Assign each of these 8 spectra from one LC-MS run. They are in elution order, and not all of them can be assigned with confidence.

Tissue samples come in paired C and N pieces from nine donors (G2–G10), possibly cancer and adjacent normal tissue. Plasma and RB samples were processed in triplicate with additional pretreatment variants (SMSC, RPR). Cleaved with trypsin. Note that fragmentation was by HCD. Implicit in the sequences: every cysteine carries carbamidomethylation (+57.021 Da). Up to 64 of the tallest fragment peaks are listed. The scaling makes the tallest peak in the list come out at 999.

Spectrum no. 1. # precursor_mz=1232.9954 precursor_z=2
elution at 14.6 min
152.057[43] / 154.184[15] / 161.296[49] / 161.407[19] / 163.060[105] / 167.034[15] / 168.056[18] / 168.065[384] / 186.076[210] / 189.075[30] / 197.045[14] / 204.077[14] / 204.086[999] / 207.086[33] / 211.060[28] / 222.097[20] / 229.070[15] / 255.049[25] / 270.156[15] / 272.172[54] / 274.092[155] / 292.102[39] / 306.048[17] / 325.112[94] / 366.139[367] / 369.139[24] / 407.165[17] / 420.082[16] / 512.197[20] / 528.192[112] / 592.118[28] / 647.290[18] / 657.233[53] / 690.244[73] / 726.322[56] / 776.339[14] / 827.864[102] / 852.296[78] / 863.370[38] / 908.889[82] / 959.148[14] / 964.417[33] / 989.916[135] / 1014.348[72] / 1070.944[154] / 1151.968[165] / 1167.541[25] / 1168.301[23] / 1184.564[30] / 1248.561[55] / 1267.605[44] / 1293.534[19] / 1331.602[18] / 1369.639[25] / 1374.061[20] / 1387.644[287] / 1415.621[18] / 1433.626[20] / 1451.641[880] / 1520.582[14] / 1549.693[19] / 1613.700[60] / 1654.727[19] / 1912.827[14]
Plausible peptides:
1) ANVTSENNM[Oxidation]PR carrying about 1216 Da of N-glycan of unsettled composition [0.90]
Fragment ions:
152.057[43] (?) / 154.184[15] (?) / 161.296[49] (?) / 161.407[19] (?) / 163.060[105] (?) / 167.034[15] (?) / 168.056[18] (?) / 168.065[384] (HexNAc-2H2O) / 186.076[210] (HexNAc-H2O) / 189.075[30] (?) / 197.045[14] (?) / 204.077[14] (?) / 204.086[999] (HexNAc) / 207.086[33] (?) / 211.060[28] (?) / 222.097[20] (?) / 229.070[15] (?) / 255.049[25] (?) / 270.156[15] (?) / 272.172[54] (y2) / 274.092[155] (?) / 292.102[39] (?) / 306.048[17] (?) / 325.112[94] (?) / 366.139[367] (HexHexNAc) / 369.139[24] (?) / 407.165[17] (?) / 420.082[16] (?) / 512.197[20] (?) / 528.192[112] (Hex2HexNAc) / 592.118[28] (?) / 647.290[18] (y5) / 657.233[53] (?) / 690.244[73] (?) / 726.322[56] (Y1 2+) / 776.339[14] (y6) / 827.864[102] (Y2 2+) / 852.296[78] (?) / 863.370[38] (y7) / 908.889[82] (Y3 2+) / 959.148[14] (?) / 964.417[33] (y8) / 989.916[135] (Y4 2+) / 1014.348[72] (?) / 1070.944[154] (Y5 2+) / 1151.968[165] (?) / 1167.541[25] (?) / 1168.301[23] (?) / 1184.564[30] (?) / 1248.561[55] (Y0) / 1267.605[44] (?) / 1293.534[19] (?) / 1331.602[18] (?) / 1369.639[25] (?) / 1374.061[20] (?) / 1387.644[287] (?) / 1415.621[18] (?) / 1433.626[20] (?) / 1451.641[880] (Y1) / 1520.582[14] (?) / 1549.693[19] (?) / 1613.700[60] (?) / 1654.727[19] (Y2) / 1912.827[14] (?)

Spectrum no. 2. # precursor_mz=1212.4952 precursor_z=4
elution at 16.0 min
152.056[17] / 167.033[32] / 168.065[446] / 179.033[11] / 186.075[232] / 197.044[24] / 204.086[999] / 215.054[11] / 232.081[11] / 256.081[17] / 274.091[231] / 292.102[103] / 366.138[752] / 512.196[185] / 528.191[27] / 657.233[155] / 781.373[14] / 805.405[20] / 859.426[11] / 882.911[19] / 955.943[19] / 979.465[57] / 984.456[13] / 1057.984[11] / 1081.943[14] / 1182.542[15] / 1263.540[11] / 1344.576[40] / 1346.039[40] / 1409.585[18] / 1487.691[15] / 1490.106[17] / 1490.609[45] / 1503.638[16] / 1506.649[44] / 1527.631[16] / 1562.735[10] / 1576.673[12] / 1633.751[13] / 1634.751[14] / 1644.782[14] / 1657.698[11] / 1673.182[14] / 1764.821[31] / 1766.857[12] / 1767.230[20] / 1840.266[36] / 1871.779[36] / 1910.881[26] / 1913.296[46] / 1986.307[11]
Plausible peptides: unknown

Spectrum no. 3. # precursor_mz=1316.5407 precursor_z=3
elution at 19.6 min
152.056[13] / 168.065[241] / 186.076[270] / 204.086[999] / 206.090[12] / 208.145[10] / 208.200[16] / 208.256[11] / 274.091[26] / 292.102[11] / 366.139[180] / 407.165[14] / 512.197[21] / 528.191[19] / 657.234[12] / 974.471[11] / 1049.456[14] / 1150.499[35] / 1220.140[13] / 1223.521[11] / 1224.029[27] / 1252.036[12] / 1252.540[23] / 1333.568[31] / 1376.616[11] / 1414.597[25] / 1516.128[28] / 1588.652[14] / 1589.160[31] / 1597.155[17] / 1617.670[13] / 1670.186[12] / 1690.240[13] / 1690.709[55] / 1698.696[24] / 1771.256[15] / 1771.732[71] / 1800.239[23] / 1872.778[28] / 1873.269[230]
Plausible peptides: unassigned

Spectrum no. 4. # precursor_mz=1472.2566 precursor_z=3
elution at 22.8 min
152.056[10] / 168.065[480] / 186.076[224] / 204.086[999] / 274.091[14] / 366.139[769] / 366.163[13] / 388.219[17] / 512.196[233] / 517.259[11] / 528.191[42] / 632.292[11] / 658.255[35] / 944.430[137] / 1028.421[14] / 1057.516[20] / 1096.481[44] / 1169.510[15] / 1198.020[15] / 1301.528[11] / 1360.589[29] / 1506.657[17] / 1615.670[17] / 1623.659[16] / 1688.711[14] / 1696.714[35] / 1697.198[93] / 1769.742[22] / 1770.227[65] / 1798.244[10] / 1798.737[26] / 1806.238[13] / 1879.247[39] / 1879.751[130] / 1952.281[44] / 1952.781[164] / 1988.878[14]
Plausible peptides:
1) WNNTGCQALPSQDEGPSK, glycosylated (about 2426 Da of glycan, composition uncertain) [0.90]
Fragment ions:
152.056[10] (?) / 168.065[480] (HexNAc-2H2O) / 186.076[224] (HexNAc-H2O) / 204.086[999] (HexNAc) / 274.091[14] (?) / 366.139[769] (HexHexNAc) / 366.163[13] (?) / 388.219[17] (y4) / 512.196[233] (HexHexNAcFuc) / 517.259[11] (y5) / 528.191[42] (Hex2HexNAc) / 632.292[11] (y6) / 658.255[35] (?) / 944.430[137] (y9) / 1028.421[14] (b9-NH3) / 1057.516[20] (y10) / 1096.481[44] (Y1 2+) / 1169.510[15] (Y1+Fuc 2+) / 1198.020[15] (Y2 2+) / 1301.528[11] (?) / 1360.589[29] (?) / 1506.657[17] (?) / 1615.670[17] (?) / 1623.659[16] (?) / 1688.711[14] (?) / 1696.714[35] (?) / 1697.198[93] (?) / 1769.742[22] (?) / 1770.227[65] (?) / 1798.244[10] (?) / 1798.737[26] (?) / 1806.238[13] (?) / 1879.247[39] (?) / 1879.751[130] (?) / 1952.281[44] (?) / 1952.781[164] (?) / 1988.878[14] (Y0)

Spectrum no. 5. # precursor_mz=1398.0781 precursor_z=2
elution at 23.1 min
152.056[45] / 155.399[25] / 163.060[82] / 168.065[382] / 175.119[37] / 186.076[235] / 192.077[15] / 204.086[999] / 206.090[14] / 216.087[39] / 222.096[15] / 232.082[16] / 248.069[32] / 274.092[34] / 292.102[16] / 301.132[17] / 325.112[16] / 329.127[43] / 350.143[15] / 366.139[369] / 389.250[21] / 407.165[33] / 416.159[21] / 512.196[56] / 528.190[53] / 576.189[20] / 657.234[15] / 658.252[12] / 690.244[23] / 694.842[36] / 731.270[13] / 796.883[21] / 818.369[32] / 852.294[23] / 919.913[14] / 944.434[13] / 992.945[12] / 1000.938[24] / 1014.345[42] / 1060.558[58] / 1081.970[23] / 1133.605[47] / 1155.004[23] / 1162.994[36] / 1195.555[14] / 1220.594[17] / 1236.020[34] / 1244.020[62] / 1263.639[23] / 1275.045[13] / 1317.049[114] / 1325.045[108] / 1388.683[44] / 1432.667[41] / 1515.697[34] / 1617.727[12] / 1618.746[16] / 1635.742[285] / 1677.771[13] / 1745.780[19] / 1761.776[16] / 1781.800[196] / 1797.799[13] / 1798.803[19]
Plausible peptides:
1) SCPACPGSNITIR with an N-glycan of about 1362 Da, composition not settled [0.90]
Fragment ions:
152.056[45] (?) / 155.399[25] (?) / 163.060[82] (?) / 168.065[382] (HexNAc-2H2O) / 175.119[37] (y1) / 186.076[235] (HexNAc-H2O) / 192.077[15] (?) / 204.086[999] (HexNAc) / 206.090[14] (?) / 216.087[39] (?) / 222.096[15] (?) / 232.082[16] (?) / 248.069[32] (b2) / 274.092[34] (?) / 292.102[16] (?) / 301.132[17] (?) / 325.112[16] (?) / 329.127[43] (int. CPA) / 350.143[15] (?) / 366.139[369] (HexHexNAc) / 389.250[21] (y3) / 407.165[33] (?) / 416.159[21] (b4) / 512.196[56] (HexHexNAcFuc) / 528.190[53] (Hex2HexNAc) / 576.189[20] (b5) / 657.234[15] (?) / 658.252[12] (?) / 690.244[23] (?) / 694.842[36] (?) / 731.270[13] (?) / 796.883[21] (?) / 818.369[32] (Y1 2+) / 852.294[23] (?) / 919.913[14] (Y2 2+) / 944.434[13] (?) / 992.945[12] (Y2+Fuc 2+) / 1000.938[24] (Y3 2+) / 1014.345[42] (?) / 1060.558[58] (?) / 1081.970[23] (Y4 2+) / 1133.605[47] (?) / 1155.004[23] (?) / 1162.994[36] (Y5 2+) / 1195.555[14] (?) / 1220.594[17] (?) / 1236.020[34] (?) / 1244.020[62] (?) / 1263.639[23] (?) / 1275.045[13] (?) / 1317.049[114] (?) / 1325.045[108] (?) / 1388.683[44] (?) / 1432.667[41] (Y0) / 1515.697[34] (?) / 1617.727[12] (?) / 1618.746[16] (?) / 1635.742[285] (Y1) / 1677.771[13] (?) / 1745.780[19] (?) / 1761.776[16] (?) / 1781.800[196] (Y1+Fuc) / 1797.799[13] (?) / 1798.803[19] (?)

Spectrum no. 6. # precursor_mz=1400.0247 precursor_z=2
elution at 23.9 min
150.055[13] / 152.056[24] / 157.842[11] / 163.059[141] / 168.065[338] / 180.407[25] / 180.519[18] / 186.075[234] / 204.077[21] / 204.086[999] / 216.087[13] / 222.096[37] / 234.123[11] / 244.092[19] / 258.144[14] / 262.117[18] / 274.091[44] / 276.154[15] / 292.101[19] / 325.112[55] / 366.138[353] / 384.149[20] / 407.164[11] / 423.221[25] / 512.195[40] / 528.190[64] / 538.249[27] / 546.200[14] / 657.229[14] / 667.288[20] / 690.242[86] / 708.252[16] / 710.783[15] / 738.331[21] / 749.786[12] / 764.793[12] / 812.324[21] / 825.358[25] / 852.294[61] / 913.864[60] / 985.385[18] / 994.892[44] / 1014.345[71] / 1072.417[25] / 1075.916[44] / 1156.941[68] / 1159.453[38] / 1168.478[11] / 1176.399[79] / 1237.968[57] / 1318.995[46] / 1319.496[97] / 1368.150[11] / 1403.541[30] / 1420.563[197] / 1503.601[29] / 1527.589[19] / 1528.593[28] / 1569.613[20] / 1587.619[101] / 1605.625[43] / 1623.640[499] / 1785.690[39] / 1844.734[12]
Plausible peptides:
1) NFSSCSAEDFEK plus an N-glycan near 1378 Da; its composition is open [0.90]
Fragment ions:
150.055[13] (?) / 152.056[24] (?) / 157.842[11] (?) / 163.059[141] (?) / 168.065[338] (HexNAc-2H2O) / 180.407[25] (?) / 180.519[18] (?) / 186.075[234] (HexNAc-H2O) / 204.077[21] (?) / 204.086[999] (HexNAc) / 216.087[13] (?) / 222.096[37] (?) / 234.123[11] (a2) / 244.092[19] (?) / 258.144[14] (y2-H2O) / 262.117[18] (b2) / 274.091[44] (?) / 276.154[15] (y2) / 292.101[19] (?) / 325.112[55] (?) / 366.138[353] (HexHexNAc) / 384.149[20] (?) / 407.164[11] (?) / 423.221[25] (y3) / 512.195[40] (?) / 528.190[64] (Hex2HexNAc) / 538.249[27] (y4) / 546.200[14] (?) / 657.229[14] (?) / 667.288[20] (y5) / 690.242[86] (?) / 708.252[16] (?) / 710.783[15] (Y0 2+) / 738.331[21] (y6) / 749.786[12] (?) / 764.793[12] (?) / 812.324[21] (Y1 2+) / 825.358[25] (y7) / 852.294[61] (?) / 913.864[60] (Y2 2+) / 985.385[18] (y8) / 994.892[44] (Y3 2+) / 1014.345[71] (?) / 1072.417[25] (y9) / 1075.916[44] (Y4 2+) / 1156.941[68] (Y5 2+) / 1159.453[38] (y10) / 1168.478[11] (?) / 1176.399[79] (?) / 1237.968[57] (?) / 1318.995[46] (?) / 1319.496[97] (?) / 1368.150[11] (?) / 1403.541[30] (?) / 1420.563[197] (Y0) / 1503.601[29] (?) / 1527.589[19] (?) / 1528.593[28] (?) / 1569.613[20] (?) / 1587.619[101] (?) / 1605.625[43] (?) / 1623.640[499] (Y1) / 1785.690[39] (?) / 1844.734[12] (?)

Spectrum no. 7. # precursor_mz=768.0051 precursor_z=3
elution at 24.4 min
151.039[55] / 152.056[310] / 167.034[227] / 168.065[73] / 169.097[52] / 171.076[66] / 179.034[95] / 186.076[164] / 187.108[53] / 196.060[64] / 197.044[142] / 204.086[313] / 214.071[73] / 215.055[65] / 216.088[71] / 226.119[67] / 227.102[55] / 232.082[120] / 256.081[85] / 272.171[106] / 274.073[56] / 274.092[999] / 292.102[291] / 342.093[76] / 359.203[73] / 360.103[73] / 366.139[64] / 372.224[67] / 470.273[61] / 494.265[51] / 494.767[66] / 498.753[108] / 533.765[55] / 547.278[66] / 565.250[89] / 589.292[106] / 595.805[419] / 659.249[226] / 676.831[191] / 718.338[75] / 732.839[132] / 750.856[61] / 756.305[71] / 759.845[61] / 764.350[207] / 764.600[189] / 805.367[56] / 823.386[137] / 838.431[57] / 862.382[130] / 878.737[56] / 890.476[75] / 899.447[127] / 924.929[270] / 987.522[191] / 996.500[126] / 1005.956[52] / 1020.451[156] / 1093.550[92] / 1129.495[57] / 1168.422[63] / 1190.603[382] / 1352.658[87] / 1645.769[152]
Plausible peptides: no reliable match

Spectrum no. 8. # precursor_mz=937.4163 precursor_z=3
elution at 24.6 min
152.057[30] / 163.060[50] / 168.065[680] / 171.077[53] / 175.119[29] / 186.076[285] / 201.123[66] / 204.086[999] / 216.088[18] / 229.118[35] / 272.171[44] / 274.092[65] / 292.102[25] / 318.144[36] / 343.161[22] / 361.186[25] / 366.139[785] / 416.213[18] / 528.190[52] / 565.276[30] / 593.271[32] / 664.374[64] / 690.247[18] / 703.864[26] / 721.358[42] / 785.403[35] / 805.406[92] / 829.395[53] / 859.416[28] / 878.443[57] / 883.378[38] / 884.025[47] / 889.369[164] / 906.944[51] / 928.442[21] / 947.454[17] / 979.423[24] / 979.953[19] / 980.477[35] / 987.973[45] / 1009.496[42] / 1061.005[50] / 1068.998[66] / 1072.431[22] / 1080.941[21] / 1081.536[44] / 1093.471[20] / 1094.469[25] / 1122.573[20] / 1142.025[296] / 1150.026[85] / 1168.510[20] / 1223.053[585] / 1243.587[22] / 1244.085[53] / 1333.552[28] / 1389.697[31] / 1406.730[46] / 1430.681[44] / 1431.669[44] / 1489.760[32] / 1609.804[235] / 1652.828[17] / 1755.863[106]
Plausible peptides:
1) GLNLTEDTYKPR with an N-glycan of about 1404 Da, composition not settled [0.90]
Fragment ions:
152.057[30] (?) / 163.060[50] (?) / 168.065[680] (HexNAc-2H2O) / 171.077[53] (?) / 175.119[29] (y1) / 186.076[285] (HexNAc-H2O) / 201.123[66] (?) / 204.086[999] (HexNAc) / 216.088[18] (?) / 229.118[35] (?) / 272.171[44] (y2) / 274.092[65] (?) / 292.102[25] (?) / 318.144[36] (?) / 343.161[22] (?) / 361.186[25] (?) / 366.139[785] (HexHexNAc) / 416.213[18] (?) / 528.190[52] (Hex2HexNAc) / 565.276[30] (?) / 593.271[32] (?) / 664.374[64] (y5) / 690.247[18] (?) / 703.864[26] (Y0 2+) / 721.358[42] (?) / 785.403[35] (?) / 805.406[92] (Y1 2+) / 829.395[53] (?) / 859.416[28] (?) / 878.443[57] (Y1+Fuc 2+) / 883.378[38] (?) / 884.025[47] (?) / 889.369[164] (?) / 906.944[51] (Y2 2+) / 928.442[21] (?) / 947.454[17] (?) / 979.423[24] (?) / 979.953[19] (?) / 980.477[35] (?) / 987.973[45] (Y3 2+) / 1009.496[42] (y8) / 1061.005[50] (?) / 1068.998[66] (Y4 2+) / 1072.431[22] (?) / 1080.941[21] (?) / 1081.536[44] (?) / 1093.471[20] (?) / 1094.469[25] (?) / 1122.573[20] (y9) / 1142.025[296] (?) / 1150.026[85] (Y5 2+) / 1168.510[20] (?) / 1223.053[585] (?) / 1243.587[22] (?) / 1244.085[53] (?) / 1333.552[28] (?) / 1389.697[31] (?) / 1406.730[46] (Y0) / 1430.681[44] (?) / 1431.669[44] (?) / 1489.760[32] (?) / 1609.804[235] (Y1) / 1652.828[17] (?) / 1755.863[106] (Y1+Fuc)